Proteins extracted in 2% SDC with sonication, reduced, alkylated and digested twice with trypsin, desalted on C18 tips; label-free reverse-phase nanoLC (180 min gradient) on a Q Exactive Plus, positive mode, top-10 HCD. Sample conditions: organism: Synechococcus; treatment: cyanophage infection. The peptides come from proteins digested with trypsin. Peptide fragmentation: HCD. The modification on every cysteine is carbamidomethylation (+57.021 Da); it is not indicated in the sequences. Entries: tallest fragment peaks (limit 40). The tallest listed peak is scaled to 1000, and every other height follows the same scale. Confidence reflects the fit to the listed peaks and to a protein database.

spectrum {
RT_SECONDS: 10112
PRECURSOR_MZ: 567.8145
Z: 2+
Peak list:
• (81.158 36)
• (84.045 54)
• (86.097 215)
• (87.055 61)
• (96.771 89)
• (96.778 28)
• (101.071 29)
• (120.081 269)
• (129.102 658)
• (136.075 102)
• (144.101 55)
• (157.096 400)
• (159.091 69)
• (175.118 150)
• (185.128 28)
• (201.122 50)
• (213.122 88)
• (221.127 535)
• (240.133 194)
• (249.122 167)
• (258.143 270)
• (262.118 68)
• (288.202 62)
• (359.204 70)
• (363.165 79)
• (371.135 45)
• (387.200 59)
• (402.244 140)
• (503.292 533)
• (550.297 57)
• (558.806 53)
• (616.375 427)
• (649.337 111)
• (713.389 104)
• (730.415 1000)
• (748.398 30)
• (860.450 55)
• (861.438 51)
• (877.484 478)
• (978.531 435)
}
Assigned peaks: 730.415 is y6, 129.102 is a2, 221.127 is internal-TF-CO, 503.292 is y4, 877.484 is y7, 978.531 is y8, 616.375 is y5, 157.096 is b2, 258.143 is b3, 120.081 is imm F, 86.097 is imm L/I, 240.133 is b3-H2O, 249.122 is internal-TF, 175.118 is y1, 402.244 is y3, 713.389 is y6-NH3, 363.165 is internal-TFN, 262.118 is internal-FN, 288.202 is y2, 87.055 is imm N, 387.200 is b4-H2O, 860.450 is y7-NH3, 558.806 is parent-H2O++, 201.122 is internal-VT
First choice: GVTFNLTNLR (99%)
Mods: none | Molecular formula: C50H83N15O15 | Theoretical neutral mass: 1133.6193 Da | Mass error: -4.3 ppm | Intensity explained: 87% | Bond coverage: 8 of 9 | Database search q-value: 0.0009 | Precursor neutral mass: 1133.614 Da | Order not fixed by the main ion series: G1-V2